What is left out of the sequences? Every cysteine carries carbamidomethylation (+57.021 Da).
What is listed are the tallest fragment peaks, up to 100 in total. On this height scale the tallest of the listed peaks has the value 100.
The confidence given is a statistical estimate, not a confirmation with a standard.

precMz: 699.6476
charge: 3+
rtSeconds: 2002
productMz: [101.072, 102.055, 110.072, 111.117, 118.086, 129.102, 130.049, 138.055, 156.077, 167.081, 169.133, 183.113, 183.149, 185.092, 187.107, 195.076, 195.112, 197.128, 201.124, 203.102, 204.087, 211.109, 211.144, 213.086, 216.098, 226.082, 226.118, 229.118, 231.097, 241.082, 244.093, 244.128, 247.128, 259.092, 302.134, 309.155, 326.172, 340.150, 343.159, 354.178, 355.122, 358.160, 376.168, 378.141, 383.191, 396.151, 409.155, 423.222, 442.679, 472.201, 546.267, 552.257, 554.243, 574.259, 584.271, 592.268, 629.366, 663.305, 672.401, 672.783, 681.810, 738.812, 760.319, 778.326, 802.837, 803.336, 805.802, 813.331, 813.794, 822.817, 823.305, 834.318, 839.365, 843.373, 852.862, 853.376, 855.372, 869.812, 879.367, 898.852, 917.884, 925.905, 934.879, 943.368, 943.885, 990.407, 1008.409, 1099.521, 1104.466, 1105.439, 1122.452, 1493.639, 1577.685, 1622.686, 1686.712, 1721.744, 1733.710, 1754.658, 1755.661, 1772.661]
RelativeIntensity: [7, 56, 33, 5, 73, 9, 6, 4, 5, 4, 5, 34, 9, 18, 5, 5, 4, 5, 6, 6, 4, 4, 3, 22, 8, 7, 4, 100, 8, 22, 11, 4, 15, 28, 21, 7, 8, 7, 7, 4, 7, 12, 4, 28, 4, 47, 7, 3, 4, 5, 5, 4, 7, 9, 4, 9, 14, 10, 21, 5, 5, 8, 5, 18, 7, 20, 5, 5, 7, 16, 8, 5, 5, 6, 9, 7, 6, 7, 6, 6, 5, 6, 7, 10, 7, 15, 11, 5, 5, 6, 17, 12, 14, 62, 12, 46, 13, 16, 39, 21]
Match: EEHPVADTENKENEVEEV (prob. 0.99)
PTMs: none; Elemental formula: C86H133N23O38; Mass error: +1.3 ppm
Fragment annotation: y2-H2O 229.118; y1 118.086; b14 1622.686; a1 102.055; b3 396.151; b15 1721.744; immonium H 110.072; b2 259.092; b3-H2O 378.141; b2-H2O 241.082; b14-NH3++ 803.336; b7 778.326; b10 1122.452; b9-H2O 990.407; y2 247.128; y3-H2O 358.160; b13 1493.639; int(EN) 244.093; b9 1008.409; b6 663.305; b5-H2O 574.259; b15-NH3++ 852.862; b5 592.268; int(EN-CO) 216.098; a2 231.097; b13-NH3++ 738.812; int(NEV) 343.159; int(EN-H2O) 226.082; b14-H2O++ 802.837; b16++ 925.905; b8 879.367; b10-NH3 1105.439; b10-H2O 1104.466; int(PV-CO) 169.133; b7-H2O 760.319; int(ENEV) 472.201; int(PV) 197.128; int(PVAD) 383.191; y3 376.168

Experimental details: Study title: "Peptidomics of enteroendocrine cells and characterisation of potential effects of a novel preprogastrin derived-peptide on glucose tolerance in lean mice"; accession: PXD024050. Source species: Mus musculus. The peptides were measured without protease digestion. Instrument = Q Exactive.